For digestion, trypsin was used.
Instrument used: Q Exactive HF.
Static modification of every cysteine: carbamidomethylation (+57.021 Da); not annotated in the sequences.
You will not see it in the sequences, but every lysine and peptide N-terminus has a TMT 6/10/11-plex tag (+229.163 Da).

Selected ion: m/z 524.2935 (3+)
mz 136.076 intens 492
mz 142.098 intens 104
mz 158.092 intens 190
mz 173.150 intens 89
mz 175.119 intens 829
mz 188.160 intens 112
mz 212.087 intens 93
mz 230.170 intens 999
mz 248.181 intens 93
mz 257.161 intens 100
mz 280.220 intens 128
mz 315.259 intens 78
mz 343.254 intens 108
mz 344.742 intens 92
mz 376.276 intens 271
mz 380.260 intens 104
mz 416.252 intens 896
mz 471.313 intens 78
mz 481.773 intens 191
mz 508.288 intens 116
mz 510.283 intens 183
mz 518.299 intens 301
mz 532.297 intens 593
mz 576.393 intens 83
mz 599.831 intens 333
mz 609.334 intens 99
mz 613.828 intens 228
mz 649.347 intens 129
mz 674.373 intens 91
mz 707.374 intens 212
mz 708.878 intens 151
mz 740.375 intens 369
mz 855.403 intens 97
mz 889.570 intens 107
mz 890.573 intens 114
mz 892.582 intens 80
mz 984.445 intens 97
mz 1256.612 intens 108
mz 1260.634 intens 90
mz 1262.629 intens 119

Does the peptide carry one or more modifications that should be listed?
No reportable modification.

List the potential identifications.
KEDMTYAVR - 0.99

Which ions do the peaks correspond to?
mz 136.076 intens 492 [imm Y]
mz 142.098 intens 104 [unknown]
mz 158.092 intens 190 [y1-NH3]
mz 173.150 intens 89 [unknown]
mz 175.119 intens 829 [y1]
mz 188.160 intens 112 [unknown]
mz 212.087 intens 93 [unknown]
mz 230.170 intens 999 [intact tag]
mz 248.181 intens 93 [unknown]
mz 257.161 intens 100 [y2-NH3]
mz 280.220 intens 128 [unknown]
mz 315.259 intens 78 [unknown]
mz 343.254 intens 108 [unknown]
mz 344.742 intens 92 [unknown]
mz 376.276 intens 271 [unknown]
mz 380.260 intens 104 [unknown]
mz 416.252 intens 896 [b3++]
mz 471.313 intens 78 [unknown]
mz 481.773 intens 191 [b4++]
mz 508.288 intens 116 [y4]
mz 510.283 intens 183 [unknown]
mz 518.299 intens 301 [unknown]
mz 532.297 intens 593 [b5++]
mz 576.393 intens 83 [unknown]
mz 599.831 intens 333 [unknown]
mz 609.334 intens 99 [y5]
mz 613.828 intens 228 [b6++]
mz 649.347 intens 129 [b7++]
mz 674.373 intens 91 [unknown]
mz 707.374 intens 212 [unknown]
mz 708.878 intens 151 [unknown]
mz 740.375 intens 369 [y6]
mz 855.403 intens 97 [y7]
mz 889.570 intens 107 [unknown]
mz 890.573 intens 114 [unknown]
mz 892.582 intens 80 [unknown]
mz 984.445 intens 97 [y8]
mz 1256.612 intens 108 [unknown]
mz 1260.634 intens 90 [unknown]
mz 1262.629 intens 119 [unknown]

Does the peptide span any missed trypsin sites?
Count: 1. Location: after K1.

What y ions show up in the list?
y1, y4, y5, y6, y7 and y8.

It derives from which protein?
Serine/arginine-rich splicing factor 1 (Srsf1, Q6PDM2), residues 165 to 173.

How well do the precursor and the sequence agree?
Referenced to the computed m/z of 524.2936, the error is -0.2 ppm.